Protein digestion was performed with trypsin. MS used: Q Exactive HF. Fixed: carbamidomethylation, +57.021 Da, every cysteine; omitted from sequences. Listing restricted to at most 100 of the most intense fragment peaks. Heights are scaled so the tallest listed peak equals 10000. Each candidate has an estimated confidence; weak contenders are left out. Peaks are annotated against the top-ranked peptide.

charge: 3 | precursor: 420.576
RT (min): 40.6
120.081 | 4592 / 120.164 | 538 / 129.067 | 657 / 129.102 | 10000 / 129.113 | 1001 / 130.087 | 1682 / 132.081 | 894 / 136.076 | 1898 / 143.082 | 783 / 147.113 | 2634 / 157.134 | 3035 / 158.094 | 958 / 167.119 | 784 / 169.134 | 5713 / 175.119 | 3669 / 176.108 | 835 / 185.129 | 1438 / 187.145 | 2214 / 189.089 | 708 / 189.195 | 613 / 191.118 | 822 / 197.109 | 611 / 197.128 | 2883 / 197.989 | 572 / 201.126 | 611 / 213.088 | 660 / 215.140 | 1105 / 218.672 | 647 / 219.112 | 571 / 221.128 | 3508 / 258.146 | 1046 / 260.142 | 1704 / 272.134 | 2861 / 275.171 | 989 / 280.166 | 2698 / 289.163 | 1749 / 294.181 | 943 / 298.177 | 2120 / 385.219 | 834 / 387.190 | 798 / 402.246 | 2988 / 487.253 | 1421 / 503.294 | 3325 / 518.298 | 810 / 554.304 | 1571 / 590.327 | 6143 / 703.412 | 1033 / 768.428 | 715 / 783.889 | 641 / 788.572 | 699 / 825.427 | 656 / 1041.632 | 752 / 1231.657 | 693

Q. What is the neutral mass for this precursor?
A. 1258.706 Da = 3 × (m/z − 1.00728).

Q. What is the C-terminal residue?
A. Arginine [R].

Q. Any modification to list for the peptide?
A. Nope.

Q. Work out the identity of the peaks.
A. imm(R) 129.113, y1-NH3 158.094, y1 175.119, b2 260.142, y2-NH3 272.134, internal PVT-H2O 280.166, y2 289.163, internal PVT 298.177, y3-NH3 385.219, y3 402.246, y4 503.294, y5 590.327, y6 703.412

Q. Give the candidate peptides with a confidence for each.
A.
#1 MKPVTLSTLNR [secure]

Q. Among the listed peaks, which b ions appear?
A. b2.

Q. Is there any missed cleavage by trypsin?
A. Zero missed sites.